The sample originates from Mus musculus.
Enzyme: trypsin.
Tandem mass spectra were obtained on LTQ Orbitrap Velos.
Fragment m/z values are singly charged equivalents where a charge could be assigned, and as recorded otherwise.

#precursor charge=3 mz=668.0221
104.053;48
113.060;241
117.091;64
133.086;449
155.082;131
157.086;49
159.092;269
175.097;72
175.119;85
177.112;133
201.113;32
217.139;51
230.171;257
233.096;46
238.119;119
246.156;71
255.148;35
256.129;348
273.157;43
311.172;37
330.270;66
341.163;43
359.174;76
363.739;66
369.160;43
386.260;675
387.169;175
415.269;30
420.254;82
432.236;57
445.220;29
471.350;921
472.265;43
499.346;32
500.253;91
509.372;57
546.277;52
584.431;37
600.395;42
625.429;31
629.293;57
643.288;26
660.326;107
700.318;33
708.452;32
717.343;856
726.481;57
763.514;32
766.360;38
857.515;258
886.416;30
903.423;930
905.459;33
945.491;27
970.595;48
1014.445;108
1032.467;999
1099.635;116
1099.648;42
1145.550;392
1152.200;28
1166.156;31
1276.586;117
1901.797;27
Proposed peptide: LK[+229.1629]PGTMIEWGNNWAR
Reliability: almost certain, 99%
Close rivals: none close
PTMs: a TMT 6/10/11-plex tag on K2
Monoisotopic mass: 2001.0457 Da
Error: -0.6 ppm
Intensity explained: 72%
Cleavages seen: 12 of 14
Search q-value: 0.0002
Measured neutral mass: 2001.044 Da
Fragment ions:
  175.119 y1
  246.156 y2
  432.236 y3
  546.277 y4
  660.326 y5
  717.343 y6
  359.174 y6 2+
  903.423 y7
  1032.467 y8
  1145.550 y9
  1276.586 y10
  766.360 y13 2+
  471.350 b2
  625.429 b4
  363.739 b5 2+
  857.515 b6
  970.595 b7
  1099.635 b8
  700.318 y6-NH3
  1014.445 y8-H2O
  420.254 b6-H2O 2+
  155.082 int PG
  233.096 int TM
  238.119 int PGT-H2O
  256.129 int PGT
  387.169 int PGTM
  500.253 int PGTMI
  629.293 int PGTMIE
  104.053 imm(M)
  159.092 imm(W)
  230.171 whole tag